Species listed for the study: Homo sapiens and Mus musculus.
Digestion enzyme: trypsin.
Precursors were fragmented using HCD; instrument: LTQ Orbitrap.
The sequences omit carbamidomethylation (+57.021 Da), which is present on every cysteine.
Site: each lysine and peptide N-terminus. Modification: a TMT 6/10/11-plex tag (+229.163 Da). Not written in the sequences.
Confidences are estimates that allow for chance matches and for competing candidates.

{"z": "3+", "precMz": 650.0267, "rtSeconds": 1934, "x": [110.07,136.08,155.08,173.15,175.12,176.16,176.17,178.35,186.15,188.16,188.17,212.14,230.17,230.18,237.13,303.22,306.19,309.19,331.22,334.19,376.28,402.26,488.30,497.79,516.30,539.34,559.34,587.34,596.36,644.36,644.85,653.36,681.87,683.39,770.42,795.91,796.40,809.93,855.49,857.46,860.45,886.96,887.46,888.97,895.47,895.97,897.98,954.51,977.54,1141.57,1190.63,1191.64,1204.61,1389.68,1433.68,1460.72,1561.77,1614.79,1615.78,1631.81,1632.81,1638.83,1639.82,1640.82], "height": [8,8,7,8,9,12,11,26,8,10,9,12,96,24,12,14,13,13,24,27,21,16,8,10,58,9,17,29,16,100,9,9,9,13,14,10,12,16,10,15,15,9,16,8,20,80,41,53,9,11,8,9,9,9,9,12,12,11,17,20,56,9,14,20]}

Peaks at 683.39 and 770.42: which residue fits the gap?
Delta = 87.03; match: serine (S) (residue mass 87.03).

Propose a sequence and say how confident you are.
TANAGPPRPSSSGYK
Conf.: 99%

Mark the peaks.
136.08 [imm(Y)] | 230.17 [tag ion] | 303.22 [a1] | 331.22 [b1] | 376.28 [y1] | 402.26 [b2] | 488.30 [a3] | 497.79 [b8++] | 516.30 [b3] | 539.34 [y2] | 559.34 [a4] | 587.34 [b4] | 596.36 [y3] | 644.36 [b5] | 683.39 [y4] | 770.42 [y5] | 857.46 [y6] | 954.51 [y7] | 977.54 [b8-NH3] | 1190.63 [y9-NH3] | 1191.64 [y9-NH3 13C]

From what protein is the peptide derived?
Zinc finger protein 185 (ZNF185, O15231, Homo sapiens), residues 121 to 135.

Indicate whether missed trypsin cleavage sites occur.
Missed sites: 0.

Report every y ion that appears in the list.
y1, y2, y3, y4, y5, y6 and y7.

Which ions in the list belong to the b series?
b1, b2, b3, b4, b5 and b8.